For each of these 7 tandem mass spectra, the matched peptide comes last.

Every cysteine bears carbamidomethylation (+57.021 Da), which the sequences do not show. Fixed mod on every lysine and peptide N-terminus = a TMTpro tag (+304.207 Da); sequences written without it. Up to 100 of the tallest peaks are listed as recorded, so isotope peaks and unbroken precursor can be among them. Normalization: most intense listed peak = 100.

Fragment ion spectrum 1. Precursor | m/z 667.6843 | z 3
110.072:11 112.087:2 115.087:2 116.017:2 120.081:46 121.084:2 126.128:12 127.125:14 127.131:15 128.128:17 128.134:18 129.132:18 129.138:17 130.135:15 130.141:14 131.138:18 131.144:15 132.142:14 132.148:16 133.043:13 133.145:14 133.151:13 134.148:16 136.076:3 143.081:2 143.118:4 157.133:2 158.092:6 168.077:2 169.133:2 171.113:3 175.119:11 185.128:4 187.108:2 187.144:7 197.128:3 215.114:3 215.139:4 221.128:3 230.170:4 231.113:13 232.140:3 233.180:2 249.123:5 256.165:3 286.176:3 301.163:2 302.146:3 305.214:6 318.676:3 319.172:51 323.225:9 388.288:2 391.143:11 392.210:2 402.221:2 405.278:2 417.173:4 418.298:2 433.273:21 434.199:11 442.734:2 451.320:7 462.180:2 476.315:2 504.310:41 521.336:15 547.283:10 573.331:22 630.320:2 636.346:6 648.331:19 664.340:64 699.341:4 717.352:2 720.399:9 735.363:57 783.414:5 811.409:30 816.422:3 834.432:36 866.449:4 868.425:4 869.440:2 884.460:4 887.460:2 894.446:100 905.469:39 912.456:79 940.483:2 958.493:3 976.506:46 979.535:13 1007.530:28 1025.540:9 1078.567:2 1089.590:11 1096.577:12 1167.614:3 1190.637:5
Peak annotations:
894.446,b5-18
912.456,b5
664.340,b3
735.363,y7
319.172,y3
120.081,imm(F)
976.506,y10
504.310,b2
905.469,y9
834.432,y8
811.409,b4
1007.530,b6-18
433.273,b1
648.331,y6
128.134,tag reporter
131.138,tag reporter
129.132,tag reporter
129.138,tag reporter
128.128,tag reporter
132.148,tag reporter
134.148,tag reporter
127.131,tag reporter
131.144,tag reporter
130.135,tag reporter
133.145,tag reporter
127.125,tag reporter
130.141,tag reporter
132.142,tag reporter
133.043,imm(C(cam))
231.113,internal FT-18
133.151,tag reporter
126.128,tag reporter
1096.577,b7
434.199,y4
1089.590,y11
175.119,y1
547.283,y5
1025.540,b6
187.144,internal TI-28
158.092,y1-17
636.346,a3
305.214,tag ion
783.414,a4
1190.637,y12
249.123,internal FT
215.139,internal TI
185.128,internal IA
143.118,internal AV-28
417.173,y4-17
884.460,a5
958.493,y10-18
816.422,y8-18
302.146,y3-17
1167.614,b8
232.140,y2
215.114,y2-17
286.176,internal TIA
221.128,internal FT-28
171.113,internal AV
197.128,internal TI-18
256.165,internal IAA
115.087,internal AA-28
717.352,y7-18
1078.567,b7-18
887.460,y9-18
112.087,imm(R-17)
121.084,imm(F) iso1
143.081,internal AA
187.108,internal VS
476.315,a2
301.163,y3-18
630.320,y6-18
157.133,internal IA-28
405.278,a1
Peptide candidates:
* QACFTIAAVSTIDSGR, probability 99%
Formula: C79[13C]7H142N22[15N]2O28S; Calculated monoisotopic mass: 2000.0322 Da; Cleavages seen: 15 of 15; Organism: Python bivittatus

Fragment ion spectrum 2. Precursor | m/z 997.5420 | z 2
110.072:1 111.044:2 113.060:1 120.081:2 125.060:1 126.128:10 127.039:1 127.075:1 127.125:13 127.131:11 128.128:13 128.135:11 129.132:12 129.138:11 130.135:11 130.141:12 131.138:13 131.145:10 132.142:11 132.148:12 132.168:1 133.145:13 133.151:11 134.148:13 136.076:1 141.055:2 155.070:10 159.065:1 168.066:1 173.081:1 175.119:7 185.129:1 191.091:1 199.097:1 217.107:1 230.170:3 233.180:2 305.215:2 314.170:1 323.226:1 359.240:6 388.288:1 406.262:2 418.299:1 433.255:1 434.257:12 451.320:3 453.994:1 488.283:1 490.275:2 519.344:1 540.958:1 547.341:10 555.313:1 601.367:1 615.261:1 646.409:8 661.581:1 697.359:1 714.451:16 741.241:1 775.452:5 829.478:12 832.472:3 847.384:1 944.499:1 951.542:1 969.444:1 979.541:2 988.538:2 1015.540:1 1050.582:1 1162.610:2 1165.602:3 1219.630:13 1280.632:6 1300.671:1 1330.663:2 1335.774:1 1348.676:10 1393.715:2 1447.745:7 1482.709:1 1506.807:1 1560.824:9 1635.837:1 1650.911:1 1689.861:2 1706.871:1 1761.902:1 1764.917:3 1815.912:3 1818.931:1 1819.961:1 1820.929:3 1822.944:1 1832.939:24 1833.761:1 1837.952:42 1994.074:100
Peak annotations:
1994.074,precursor
714.451,y6
133.145,tag reporter
134.148,tag reporter
128.128,tag reporter
127.125,tag reporter
131.138,tag reporter
1219.630,y11
132.148,tag reporter
129.132,tag reporter
130.141,tag reporter
434.257,b1
829.478,y7
128.135,tag reporter
130.135,tag reporter
133.151,tag reporter
129.138,tag reporter
127.131,tag reporter
132.142,tag reporter
1348.676,y12
131.145,tag reporter
126.128,tag reporter
547.341,b2
1560.824,y14
646.409,b3
1447.745,y13
175.119,y1
1280.632,b9
359.240,y3
775.452,b4
832.472,b5
1165.602,b8
979.541,b6
1162.610,y10
406.262,a1
305.215,tag ion
1393.715,b10
120.081,imm(F)
1330.663,y12-18
988.538,precursor-18^2
488.283,y4
1050.582,b7
951.542,a6
944.499,y8
1506.807,b11
314.170,internal LEA
185.129,internal AL
1015.540,y9
1635.837,b12
601.367,y5
519.344,a2
1706.871,b13
1819.961,b14
Peptide candidates:
* ELVEGFADDLLEALR, probability 99%
Formula: C83[13C]7H145N19[15N]2O29; Calculated monoisotopic mass: 1993.0693 Da; Cleavages seen: 14 of 14; Organism: Python bivittatus

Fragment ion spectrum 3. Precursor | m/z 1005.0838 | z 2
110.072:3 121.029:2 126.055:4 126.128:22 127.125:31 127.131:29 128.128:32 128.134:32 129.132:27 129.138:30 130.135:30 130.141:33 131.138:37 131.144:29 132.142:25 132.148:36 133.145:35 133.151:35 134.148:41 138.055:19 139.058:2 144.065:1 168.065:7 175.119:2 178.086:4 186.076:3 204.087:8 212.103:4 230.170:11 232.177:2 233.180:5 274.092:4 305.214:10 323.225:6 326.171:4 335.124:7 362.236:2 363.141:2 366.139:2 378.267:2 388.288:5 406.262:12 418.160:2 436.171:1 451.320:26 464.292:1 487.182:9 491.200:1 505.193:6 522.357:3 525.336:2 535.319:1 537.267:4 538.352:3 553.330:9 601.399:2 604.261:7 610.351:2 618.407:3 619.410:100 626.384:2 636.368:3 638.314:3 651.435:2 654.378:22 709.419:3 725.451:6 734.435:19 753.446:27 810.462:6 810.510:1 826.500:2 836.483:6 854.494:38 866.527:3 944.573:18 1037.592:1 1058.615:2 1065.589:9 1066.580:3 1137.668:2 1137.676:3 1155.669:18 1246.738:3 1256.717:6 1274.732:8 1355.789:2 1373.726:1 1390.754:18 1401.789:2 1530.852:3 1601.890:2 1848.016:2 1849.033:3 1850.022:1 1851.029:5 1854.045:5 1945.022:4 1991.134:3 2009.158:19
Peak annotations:
619.410,y3
134.148,tag reporter
854.494,b5
131.138,tag reporter
132.148,tag reporter
133.145,tag reporter
133.151,tag reporter
130.141,tag reporter
128.134,tag reporter
128.128,tag reporter
127.125,tag reporter
130.135,tag reporter
129.138,tag reporter
127.131,tag reporter
131.144,tag reporter
129.132,tag reporter
753.446,b4
451.320,y1
132.142,tag reporter
126.128,tag reporter
654.378,b3
734.435,y4
2009.158,precursor
1390.754,b10
1155.669,y8
944.573,y6
406.262,b1
305.214,tag ion
1065.589,b7
553.330,b2
836.483,b5-18
725.451,a4
1256.717,y9
537.267,internal PNPLD
212.103,internal PN
326.171,internal PLD
636.368,b3-18
522.357,y2
626.384,a3
601.399,y3-18
826.500,a5
1058.615,y7
1137.668,y8-18
525.336,a2
378.267,a1
1355.789,y10
535.319,b2-18
1037.592,a7
1373.726,b10-17
Peptide candidates:
* TFTVTPNPLDPAK, probability 99%
Formula: C80[13C]14H151N17[15N]4O26; Calculated monoisotopic mass: 2008.1490 Da; Cleavages seen: 11 of 12; Organism: Python bivittatus

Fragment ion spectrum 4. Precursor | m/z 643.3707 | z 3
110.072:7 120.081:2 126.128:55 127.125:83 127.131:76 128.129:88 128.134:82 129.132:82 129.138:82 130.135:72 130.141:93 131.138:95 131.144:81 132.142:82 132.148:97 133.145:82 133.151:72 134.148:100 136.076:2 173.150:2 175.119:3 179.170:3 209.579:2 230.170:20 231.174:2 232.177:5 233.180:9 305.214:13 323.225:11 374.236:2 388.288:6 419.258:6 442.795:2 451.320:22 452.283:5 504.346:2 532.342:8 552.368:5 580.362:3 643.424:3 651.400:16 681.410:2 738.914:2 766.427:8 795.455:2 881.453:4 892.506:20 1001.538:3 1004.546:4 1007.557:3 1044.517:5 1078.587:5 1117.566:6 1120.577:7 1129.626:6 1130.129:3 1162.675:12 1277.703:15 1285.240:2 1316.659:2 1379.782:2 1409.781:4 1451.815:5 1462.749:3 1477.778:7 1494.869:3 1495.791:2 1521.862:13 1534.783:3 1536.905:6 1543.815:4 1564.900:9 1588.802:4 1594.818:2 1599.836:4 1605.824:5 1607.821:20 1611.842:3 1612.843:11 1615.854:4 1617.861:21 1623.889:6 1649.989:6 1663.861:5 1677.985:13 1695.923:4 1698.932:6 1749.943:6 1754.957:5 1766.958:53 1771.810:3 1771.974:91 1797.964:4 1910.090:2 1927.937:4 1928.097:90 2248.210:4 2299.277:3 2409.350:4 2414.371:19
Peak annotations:
134.148,tag reporter
132.148,tag reporter
131.138,tag reporter
130.141,tag reporter
1928.097,precursor
128.129,tag reporter
127.125,tag reporter
129.138,tag reporter
129.132,tag reporter
128.134,tag reporter
133.145,tag reporter
132.142,tag reporter
131.144,tag reporter
127.131,tag reporter
130.135,tag reporter
133.151,tag reporter
126.128,tag reporter
451.320,y1
651.400,y3
1277.703,b5
305.214,tag ion
1162.675,b4
766.427,y4
1477.778,b7
452.283,b1
1044.517,y6
881.453,y5
580.362,y2
136.076,imm(Y)
442.795,b2^2
738.914,y7^2
120.081,imm(F)
Peptide candidates:
* FKYDDAEK, probability 90%
Formula: C70[13C]21H141N13[15N]6O25; Calculated monoisotopic mass: 1927.0873 Da; Cleavages seen: 7 of 7; Organism: Python bivittatus

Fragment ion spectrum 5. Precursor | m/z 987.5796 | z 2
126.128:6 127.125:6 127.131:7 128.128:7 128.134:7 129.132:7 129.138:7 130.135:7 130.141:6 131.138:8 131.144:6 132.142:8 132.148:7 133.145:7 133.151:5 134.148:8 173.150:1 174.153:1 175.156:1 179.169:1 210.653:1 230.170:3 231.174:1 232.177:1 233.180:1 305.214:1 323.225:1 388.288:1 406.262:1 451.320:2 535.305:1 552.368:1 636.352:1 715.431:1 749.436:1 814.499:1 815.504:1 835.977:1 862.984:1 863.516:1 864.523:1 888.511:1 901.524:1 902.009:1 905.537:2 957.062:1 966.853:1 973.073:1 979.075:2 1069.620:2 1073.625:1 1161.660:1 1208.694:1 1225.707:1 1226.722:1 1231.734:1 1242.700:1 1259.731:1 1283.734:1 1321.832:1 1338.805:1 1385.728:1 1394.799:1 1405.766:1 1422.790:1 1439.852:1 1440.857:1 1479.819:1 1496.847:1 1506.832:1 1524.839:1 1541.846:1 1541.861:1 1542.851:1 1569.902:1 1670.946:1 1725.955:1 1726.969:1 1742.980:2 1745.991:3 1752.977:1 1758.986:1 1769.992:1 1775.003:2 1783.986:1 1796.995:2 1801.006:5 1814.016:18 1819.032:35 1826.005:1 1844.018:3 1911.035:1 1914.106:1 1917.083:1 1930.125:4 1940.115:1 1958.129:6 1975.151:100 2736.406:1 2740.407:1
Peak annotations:
134.148,tag reporter
131.138,tag reporter
132.142,tag reporter
133.145,tag reporter
128.134,tag reporter
132.148,tag reporter
129.138,tag reporter
128.128,tag reporter
129.132,tag reporter
130.135,tag reporter
127.131,tag reporter
130.141,tag reporter
126.128,tag reporter
127.125,tag reporter
131.144,tag reporter
133.151,tag reporter
451.320,y1
1069.620,y7
905.537,b5
305.214,tag ion
552.368,y2
715.431,y3
888.511,b5-17
1422.790,b10
749.436,b4
1394.799,a10
406.262,b1
1259.731,b9
1231.734,a9
636.352,b3
535.305,b2
1338.805,y9
1439.852,y10
1208.694,y8-17
901.524,y5
1405.766,b10-17
1073.625,b7
814.499,y4
1242.700,b9-17
Peptide candidates:
* TETIRPASVYTK, probability 90%
Formula: C76[13C]14H150N18[15N]4O26; Calculated monoisotopic mass: 1973.1443 Da; Cleavages seen: 10 of 11; Organism: Python bivittatus

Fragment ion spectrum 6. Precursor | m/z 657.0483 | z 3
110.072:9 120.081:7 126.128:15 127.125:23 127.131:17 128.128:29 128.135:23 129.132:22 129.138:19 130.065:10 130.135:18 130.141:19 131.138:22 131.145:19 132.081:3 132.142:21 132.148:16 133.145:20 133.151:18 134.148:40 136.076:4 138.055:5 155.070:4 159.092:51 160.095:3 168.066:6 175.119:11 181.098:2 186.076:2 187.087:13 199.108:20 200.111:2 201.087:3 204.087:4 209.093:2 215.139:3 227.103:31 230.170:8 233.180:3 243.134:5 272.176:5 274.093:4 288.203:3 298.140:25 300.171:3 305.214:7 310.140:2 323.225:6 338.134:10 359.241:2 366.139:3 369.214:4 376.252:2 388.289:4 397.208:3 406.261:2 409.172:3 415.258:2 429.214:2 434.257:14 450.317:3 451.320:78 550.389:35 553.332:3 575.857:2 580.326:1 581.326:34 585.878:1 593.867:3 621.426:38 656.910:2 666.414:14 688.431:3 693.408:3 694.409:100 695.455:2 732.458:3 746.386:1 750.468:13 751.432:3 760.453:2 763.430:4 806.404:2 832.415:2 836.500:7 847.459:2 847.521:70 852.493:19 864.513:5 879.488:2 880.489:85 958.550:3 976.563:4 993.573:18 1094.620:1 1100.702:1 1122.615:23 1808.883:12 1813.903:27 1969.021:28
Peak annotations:
694.409,b3
880.489,b4
451.320,y1
847.521,y5
159.092,imm(W)
134.148,tag reporter
621.426,y3
550.389,y2
581.326,b2
227.103,internal EP
128.128,tag reporter
298.140,internal PEA
127.125,tag reporter
128.135,tag reporter
1122.615,b6
129.132,tag reporter
131.138,tag reporter
132.142,tag reporter
199.108,internal EP-28
133.145,tag reporter
130.141,tag reporter
129.138,tag reporter
852.493,a4
131.145,tag reporter
130.135,tag reporter
993.573,b5
133.151,tag reporter
127.131,tag reporter
132.148,tag reporter
126.128,tag reporter
434.257,b1
666.414,a3
750.468,y4
120.081,imm(F)
305.214,tag ion
243.134,internal IE
272.176,internal LW-28
976.563,y6
553.332,a2
397.208,internal PEAV
160.095,imm(W) iso1
201.087,internal EA
958.550,y6-18
732.458,y4-18
300.171,internal LW
215.139,internal IE-28
406.261,a1
209.093,internal EP-18
429.214,internal WIE
415.258,y5-18^2
200.111,internal EP-28 iso1
1094.620,a6
Peptide candidates:
* EFLWIEPEAVK, probability 99%
Formula: C82[13C]14H147N15[15N]4O24; Calculated monoisotopic mass: 1968.1217 Da; Cleavages seen: 10 of 10; Organism: Python bivittatus

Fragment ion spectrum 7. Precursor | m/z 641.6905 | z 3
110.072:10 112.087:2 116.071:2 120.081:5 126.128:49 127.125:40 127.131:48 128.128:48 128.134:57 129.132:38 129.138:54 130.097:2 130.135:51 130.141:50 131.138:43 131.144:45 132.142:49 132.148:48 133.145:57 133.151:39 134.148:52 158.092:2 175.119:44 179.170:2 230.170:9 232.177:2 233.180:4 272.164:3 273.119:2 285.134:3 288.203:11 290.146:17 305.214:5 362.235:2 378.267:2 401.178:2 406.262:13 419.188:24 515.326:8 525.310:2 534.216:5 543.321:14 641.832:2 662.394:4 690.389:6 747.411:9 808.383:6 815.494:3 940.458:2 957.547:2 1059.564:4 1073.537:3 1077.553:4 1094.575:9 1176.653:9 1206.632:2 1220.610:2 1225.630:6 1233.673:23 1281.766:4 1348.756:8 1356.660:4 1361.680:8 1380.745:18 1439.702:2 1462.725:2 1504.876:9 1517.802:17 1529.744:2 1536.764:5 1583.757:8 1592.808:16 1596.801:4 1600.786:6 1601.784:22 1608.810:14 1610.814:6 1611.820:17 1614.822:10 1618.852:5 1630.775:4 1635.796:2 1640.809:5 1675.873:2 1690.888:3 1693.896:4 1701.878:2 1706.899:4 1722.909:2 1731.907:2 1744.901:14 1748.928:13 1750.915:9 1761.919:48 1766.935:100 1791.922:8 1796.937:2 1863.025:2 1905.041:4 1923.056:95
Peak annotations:
1923.056,precursor
128.134,tag reporter
133.145,tag reporter
129.138,tag reporter
134.148,tag reporter
130.135,tag reporter
130.141,tag reporter
132.142,tag reporter
126.128,tag reporter
132.148,tag reporter
127.131,tag reporter
128.128,tag reporter
131.144,tag reporter
175.119,y1
131.138,tag reporter
127.125,tag reporter
133.151,tag reporter
129.132,tag reporter
419.188,y3
1233.673,y8
1380.745,y9
290.146,y2
1517.802,y10
543.321,b2
406.262,b1
110.072,imm(H)
1504.876,b8
1176.653,y7
747.411,b4
515.326,a2
690.389,b3
305.214,tag ion
534.216,y4
120.081,imm(F)
662.394,a3
272.164,b2^2
158.092,y1-17
1731.907,b10-17
525.310,b2-18
112.087,imm(R-17)
378.267,a1
401.178,y3-18
957.547,b6
273.119,y2-17
Peptide candidates:
* THFGPLKDEDR, probability 99%
Formula: C73[13C]14H137N19[15N]4O25; Calculated monoisotopic mass: 1922.0507 Da; Cleavages seen: 9 of 10; Organism: Python bivittatus

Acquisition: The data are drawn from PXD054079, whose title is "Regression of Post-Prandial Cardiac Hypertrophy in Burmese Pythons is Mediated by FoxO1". Sample species: Python bivittatus. Peptides were generated by digestion with trypsin. Mass spectrometer: Q Exactive HF-X. The peak lists were processed by MaxQuant, which moves fragments of known charge to their 1+ m/z.